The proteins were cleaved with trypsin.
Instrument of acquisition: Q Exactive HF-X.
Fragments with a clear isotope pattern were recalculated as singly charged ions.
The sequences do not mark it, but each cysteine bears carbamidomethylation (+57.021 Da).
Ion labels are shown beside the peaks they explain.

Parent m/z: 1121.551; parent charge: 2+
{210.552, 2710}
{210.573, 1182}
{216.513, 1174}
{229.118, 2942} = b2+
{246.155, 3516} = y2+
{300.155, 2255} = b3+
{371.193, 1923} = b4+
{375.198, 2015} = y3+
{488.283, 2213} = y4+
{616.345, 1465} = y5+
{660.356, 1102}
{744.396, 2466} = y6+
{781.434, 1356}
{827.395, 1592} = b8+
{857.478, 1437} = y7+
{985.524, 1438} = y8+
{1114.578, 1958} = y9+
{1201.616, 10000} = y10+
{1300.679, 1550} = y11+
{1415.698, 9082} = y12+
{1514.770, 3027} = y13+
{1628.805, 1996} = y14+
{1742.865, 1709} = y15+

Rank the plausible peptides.
DLAAENNVDVSEQIQQLEAR
Posterior probability: 0.99